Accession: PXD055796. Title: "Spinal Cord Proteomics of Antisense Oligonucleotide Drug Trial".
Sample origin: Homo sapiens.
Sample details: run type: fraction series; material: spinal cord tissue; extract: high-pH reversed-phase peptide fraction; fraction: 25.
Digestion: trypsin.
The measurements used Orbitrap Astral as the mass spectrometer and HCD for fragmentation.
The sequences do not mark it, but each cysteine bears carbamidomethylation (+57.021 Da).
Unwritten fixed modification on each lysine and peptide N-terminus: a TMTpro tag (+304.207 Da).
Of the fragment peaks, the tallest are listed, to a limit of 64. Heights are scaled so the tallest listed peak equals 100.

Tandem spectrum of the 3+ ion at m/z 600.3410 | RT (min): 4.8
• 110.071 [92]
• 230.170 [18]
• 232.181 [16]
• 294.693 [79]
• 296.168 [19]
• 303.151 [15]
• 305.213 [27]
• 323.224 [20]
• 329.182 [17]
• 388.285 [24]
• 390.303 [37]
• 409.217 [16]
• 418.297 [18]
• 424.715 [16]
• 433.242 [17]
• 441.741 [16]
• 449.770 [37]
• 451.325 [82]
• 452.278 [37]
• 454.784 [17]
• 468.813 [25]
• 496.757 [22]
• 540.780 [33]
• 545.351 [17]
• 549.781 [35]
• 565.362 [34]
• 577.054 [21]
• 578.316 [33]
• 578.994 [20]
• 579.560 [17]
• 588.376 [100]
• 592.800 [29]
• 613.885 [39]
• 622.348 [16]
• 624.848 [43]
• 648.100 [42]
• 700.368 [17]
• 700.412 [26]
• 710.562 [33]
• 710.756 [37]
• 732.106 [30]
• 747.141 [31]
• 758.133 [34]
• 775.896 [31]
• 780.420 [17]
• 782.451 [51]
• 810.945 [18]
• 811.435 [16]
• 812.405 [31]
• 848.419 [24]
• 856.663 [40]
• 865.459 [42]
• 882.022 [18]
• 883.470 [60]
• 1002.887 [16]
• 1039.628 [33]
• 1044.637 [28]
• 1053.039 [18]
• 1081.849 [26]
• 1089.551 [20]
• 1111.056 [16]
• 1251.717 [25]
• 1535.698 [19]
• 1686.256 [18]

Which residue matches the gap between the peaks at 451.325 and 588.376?
The residue matching the gap of 137.051 is histidine (H), residue mass 137.059.

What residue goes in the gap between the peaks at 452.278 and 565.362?
Gap of 113.084 observed, consistent with residue mass 113.084 for leucine or isoleucine (L/I).

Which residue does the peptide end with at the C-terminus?
Lysine, written K.

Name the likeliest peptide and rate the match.
FICGTQSIHK, probability 0.99

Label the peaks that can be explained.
[(588.376, "y2"), (110.071, "H immonium"), (451.325, "y1"), (294.693, "y2++"), (883.470, "b5"), (865.459, "b5-H2O"), (452.278, "b1"), (449.770, "y5-H2O++"), (565.362, "b2"), (305.213, "whole tag"), (329.182, "int(QSI)")]

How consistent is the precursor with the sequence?
With a calculated m/z of 600.3425, the error comes to -2.5 ppm.

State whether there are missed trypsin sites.
No missed sites.

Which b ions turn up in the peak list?
b1, b2 and b5.